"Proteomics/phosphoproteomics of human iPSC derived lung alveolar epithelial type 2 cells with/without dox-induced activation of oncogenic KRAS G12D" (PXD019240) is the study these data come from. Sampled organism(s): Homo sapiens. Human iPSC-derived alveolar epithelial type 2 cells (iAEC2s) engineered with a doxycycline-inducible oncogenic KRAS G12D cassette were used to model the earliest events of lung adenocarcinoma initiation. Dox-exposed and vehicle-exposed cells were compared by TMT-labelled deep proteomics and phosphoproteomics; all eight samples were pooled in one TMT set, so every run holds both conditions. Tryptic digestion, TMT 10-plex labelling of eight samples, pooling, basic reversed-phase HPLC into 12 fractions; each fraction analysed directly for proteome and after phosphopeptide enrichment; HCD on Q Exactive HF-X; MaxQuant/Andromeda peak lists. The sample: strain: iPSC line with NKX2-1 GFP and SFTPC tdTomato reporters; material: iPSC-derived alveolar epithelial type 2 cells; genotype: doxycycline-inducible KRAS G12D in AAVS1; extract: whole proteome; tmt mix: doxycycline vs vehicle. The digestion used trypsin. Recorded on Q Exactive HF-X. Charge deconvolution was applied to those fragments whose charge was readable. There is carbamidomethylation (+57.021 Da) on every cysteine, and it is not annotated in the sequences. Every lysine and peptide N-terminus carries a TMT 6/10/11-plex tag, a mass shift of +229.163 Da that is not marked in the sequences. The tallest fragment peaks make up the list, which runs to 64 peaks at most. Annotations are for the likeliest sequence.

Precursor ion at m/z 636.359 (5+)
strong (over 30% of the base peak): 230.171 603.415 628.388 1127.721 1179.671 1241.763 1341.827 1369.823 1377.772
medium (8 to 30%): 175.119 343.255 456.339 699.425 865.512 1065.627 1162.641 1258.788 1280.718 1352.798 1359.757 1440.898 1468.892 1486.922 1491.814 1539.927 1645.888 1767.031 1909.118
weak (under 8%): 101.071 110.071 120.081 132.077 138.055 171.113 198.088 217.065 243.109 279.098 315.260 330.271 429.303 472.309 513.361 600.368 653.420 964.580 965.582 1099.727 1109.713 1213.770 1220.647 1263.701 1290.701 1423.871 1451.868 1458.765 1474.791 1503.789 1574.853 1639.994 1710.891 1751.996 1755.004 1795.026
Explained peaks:
y1	175.119
y3	603.415
y5	865.512
y6	964.580
y7	1065.627
y8	1179.671
y9	1280.718
y10	1377.772
y11	1491.814
b1	343.255
b2	456.339
b3	513.361
b4	628.388
b5	699.425
b7	1127.721
b8	1241.763
b9	1369.823
b10	1468.892
b11	1539.927
y8-17	1162.641
y9-17	1263.701
y10-18	1359.757
y11-17	1474.791
y12-64	1574.853
y13-64	1645.888
b7-18	1109.713
b9-17	1352.798
b10-17	1451.868
a1	315.260
a7	1099.727
a8	1213.770
a9	1341.827
a10	1440.898
internal-IG	171.113
internal-NQ	243.109
internal-AK	429.303
internal-KN	472.309
internal-KNQ	600.368
Q immonium	101.071
F immonium	120.081
intact tag	230.171
Suggested sequence: LIGDAAKNQVAM[Oxidation]NPTNTVFDAKR (prob. 99%)
Modifications: oxidation on M12 | Calculated monoisotopic mass: 3176.7585 Da | Share of listed intensity explained: 83% | Bonds covered: 19 of 22 | Taxon: Homo sapiens | Neutral mass: 3176.759 Da | Residues whose order the peaks leave open: A6-K7, F19-D20, A21-K22